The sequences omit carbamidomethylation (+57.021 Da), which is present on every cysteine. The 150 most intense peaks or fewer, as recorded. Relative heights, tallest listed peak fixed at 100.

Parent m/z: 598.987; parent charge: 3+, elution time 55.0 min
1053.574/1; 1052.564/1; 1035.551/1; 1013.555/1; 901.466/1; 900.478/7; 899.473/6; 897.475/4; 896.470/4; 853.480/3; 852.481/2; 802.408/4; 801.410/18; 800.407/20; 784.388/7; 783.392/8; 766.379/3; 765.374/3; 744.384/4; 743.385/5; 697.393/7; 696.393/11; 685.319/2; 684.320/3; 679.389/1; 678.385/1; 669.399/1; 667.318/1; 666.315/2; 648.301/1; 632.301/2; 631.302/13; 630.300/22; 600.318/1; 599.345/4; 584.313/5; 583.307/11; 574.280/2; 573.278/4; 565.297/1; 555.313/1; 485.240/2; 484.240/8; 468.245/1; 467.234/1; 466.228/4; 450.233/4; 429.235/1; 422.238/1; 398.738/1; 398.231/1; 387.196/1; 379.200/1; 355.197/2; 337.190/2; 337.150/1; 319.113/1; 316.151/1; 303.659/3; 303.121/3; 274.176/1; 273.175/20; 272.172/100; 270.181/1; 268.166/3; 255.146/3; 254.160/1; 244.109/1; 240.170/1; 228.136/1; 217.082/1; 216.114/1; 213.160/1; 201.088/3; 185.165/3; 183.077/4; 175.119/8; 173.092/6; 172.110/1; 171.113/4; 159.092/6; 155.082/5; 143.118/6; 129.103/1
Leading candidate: EAPGLSEVLVGLGWDPR [0.99]
PTMs: none
Share of listed intensity explained: 85%
Bonds covered: 12 of 16
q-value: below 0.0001
Observed mass: 1793.939 Da
Marked peaks: 175.119 = y1+ +R | 272.172 = y2+ +P | 387.196 = y3+ +D | 573.278 = y4+ +W | 630.300 = y5+ +G | 743.385 = y6+ +L | 800.407 = y7+ +G | 899.473 = y8+ +V | 201.088 = b2+ +EA | 468.245 = b5+ +PGL | 684.320 = b7+ +SE | 783.392 = b8+ +V | 896.470 = b9+ +L | 1052.564 = b11+ +VG | 254.160 = y2-H2O+ | 255.146 = y2-NH3+ | 183.077 = b2-H2O+ | 337.150 = b4-H2O+ | 666.315 = b7-H2O+ | 765.374 = b8-H2O+ | 173.092 = a2+ | 143.118 = internal-GL-CO | 155.082 = internal-PG | 171.113 = internal-GL | 185.165 = internal-VL-CO | 213.160 = internal-VL | 216.114 = internal-GW-CO | 217.082 = internal-SE | 228.136 = internal-GLG | 244.109 = internal-GW | 268.166 = internal-PGL | 270.181 = internal-LVG | 316.151 = internal-SEV | 355.197 = internal-PGLS | 429.235 = internal-LSEV | 484.240 = internal-PGLSE | 583.307 = internal-PGLSEV | 159.092 = immonium W | 273.175 = y2+ M+1 | 274.176 = y2+ M+2 | 485.240 = internal-PGLSE M+1 | 574.280 = y4+ M+1 | 584.313 = internal-PGLSEV M+1 | 631.302 = y5+ M+1 | 632.301 = y5+ M+2 | 667.318 = b7-H2O+ M+1 | 685.319 = b7+ M+1 | 744.384 = y6+ M+1 | 766.379 = b8-H2O+ M+1 | 784.388 = b8+ M+1 | 801.410 = y7+ M+1 | 802.408 = y7+ M+2 | 897.475 = b9+ M+1 | 900.478 = y8+ M+1 | 1053.574 = b11+ M+1

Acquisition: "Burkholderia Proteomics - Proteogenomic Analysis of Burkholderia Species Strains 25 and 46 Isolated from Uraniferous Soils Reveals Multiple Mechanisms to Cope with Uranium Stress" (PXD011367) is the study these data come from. Source species: Burkholderia sp. H5.7(2011). The sample: strain: SRS-46; genome: SAMN08567954; material: cells; treatment: uranyl nitrate; dose: 1000 µM uranium; time: 1 day; medium: 4 M medium with 0.04% yeast extract. Protease used: trypsin. Spectra were acquired on Q Exactive.